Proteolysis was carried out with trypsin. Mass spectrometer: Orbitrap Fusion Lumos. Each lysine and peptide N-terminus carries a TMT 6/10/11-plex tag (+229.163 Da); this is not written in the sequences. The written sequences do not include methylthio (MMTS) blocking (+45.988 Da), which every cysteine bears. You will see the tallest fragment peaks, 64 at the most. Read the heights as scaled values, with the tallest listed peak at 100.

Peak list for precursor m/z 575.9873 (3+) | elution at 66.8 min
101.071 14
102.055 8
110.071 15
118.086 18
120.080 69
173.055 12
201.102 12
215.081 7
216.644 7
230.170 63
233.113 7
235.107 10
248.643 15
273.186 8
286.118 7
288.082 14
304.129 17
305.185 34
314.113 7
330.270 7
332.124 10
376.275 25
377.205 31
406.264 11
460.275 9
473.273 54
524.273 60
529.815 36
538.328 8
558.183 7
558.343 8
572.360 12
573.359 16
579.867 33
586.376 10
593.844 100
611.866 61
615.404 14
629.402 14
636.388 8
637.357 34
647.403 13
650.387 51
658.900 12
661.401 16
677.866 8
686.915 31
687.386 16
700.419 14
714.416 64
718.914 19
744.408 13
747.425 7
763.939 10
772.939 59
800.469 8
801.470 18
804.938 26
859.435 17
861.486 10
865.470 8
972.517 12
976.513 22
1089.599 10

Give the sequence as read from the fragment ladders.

Since the precursor at m/z 575.9873 has charge 3+, its neutral mass is 1724.940 Da.

y series (read from the C-terminus; start 19.018, water plus a proton):
y1 118.086: +99.068 = V
y2 233.113: +115.027 = D
y ion 861.486: +628.373 = unidentified residues
y ion 976.513: +115.027 = D
y ion 1089.599: +113.086 = L/I
From the final y ion to the full peptide (MH+): 636.35 = unidentified residues

b fragments, read from the N-terminus, starting with one proton (1.007):
b1 377.205: +376.198 = M(+15.99) with the terminal +229.16
b2 524.273: +147.068 = F
b3 637.357: +113.084 = L/I
b5 865.470: +228.113 = perhaps D + L/I, or E + V, or M + P (order unknown)

The steps fix M[Oxidation]FLLD[628.373 Da]DV, where a mass stands for residues that they leave open. L is written for L/I.

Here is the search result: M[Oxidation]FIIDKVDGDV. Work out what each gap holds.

628.373 = K[TMT6plex]VDG (calculated 628.375)
Calculated mass 1724.942 Da; observed 1724.940 Da.

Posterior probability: 99%
Peak assignments: y1 at 118.09; F immonium at 120.08; intact tag at 230.17; y2 at 233.11; int. DGD at 288.08; b1 at 377.21; b2-CH4SO at 460.28; b2 at 524.27; int. DKV at 572.36; b3-CH4SO at 573.36; int. IDK at 586.38; b6^2+ at 611.87; b3 at 637.36; b7^2+ at 661.40; int. DKVD at 687.39; b8^2+ at 718.91; b9^2+ at 747.43; b5-CH4SO at 801.47; b10^2+ at 804.94; y6 at 861.49; b5 at 865.47; y7 at 976.51; y8 at 1089.60